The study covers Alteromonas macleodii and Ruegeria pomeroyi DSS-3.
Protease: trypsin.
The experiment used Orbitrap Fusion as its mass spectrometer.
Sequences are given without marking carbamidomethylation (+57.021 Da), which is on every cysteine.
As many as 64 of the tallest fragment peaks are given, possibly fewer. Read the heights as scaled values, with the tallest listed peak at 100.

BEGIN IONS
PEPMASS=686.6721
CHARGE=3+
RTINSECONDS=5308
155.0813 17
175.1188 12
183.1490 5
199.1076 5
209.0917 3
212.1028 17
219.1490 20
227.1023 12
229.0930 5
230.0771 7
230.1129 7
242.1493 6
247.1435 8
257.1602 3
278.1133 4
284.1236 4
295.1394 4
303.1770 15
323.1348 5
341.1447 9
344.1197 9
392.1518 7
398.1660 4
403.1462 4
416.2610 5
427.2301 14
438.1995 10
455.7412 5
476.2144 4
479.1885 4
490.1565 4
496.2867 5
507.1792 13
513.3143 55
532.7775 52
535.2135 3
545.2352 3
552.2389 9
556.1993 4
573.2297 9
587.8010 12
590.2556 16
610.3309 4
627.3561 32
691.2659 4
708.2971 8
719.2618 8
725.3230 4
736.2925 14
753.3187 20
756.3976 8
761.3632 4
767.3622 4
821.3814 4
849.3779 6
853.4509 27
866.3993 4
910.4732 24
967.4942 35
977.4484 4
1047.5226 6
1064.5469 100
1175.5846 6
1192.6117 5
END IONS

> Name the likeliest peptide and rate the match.
FVDNNYIQPGGPENPLGAR
P(correct): 99%
Lower-ranked matches: nothing close

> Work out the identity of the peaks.
mz,ion
1064.5469,y11
513.3143,y5
532.7775,y11^2
967.4942,y10
627.3561,y6
853.4509,y8
910.4732,y9
219.1490,a2
753.3187,b6
212.1028,int NP
155.0813,int PG
590.2556,b5
303.1770,y3
427.2301,y8^2
736.2925,b6-NH3
507.1792,int DNNY
227.1023,int PE
175.1188,y1
587.8010,y12-H2O^2
438.1995,int PENP
341.1447,int PEN
344.1197,int DNN
573.2297,b5-NH3
552.2389,int PGGPEN
756.3976,y7
247.1435,b2
230.0771,int DN
849.3779,b7-NH3
1175.5846,y12-NH3
242.1493,int IQ
1047.5226,y11-NH3
229.0930,int NN
199.1076,int PE-CO
416.2610,y4
323.1348,int PEN-H2O
496.2867,y5-NH3
455.7412,y9^2
1192.6117,y12
398.1660,int GPEN
725.3230,a6
278.1133,int NY
284.1236,int GPE
610.3309,y6-NH3
476.2144,b4
866.3993,b7
209.0917,int PE-H2O
257.1602,y5^2

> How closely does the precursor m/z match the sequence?
Compared with the calculated m/z (686.6728), the error amounts to -1.1 ppm.

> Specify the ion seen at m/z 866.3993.
The annotation at m/z 866.3993 is b7, which stands for the first 7 residues (FVDNNYI), charge 1+.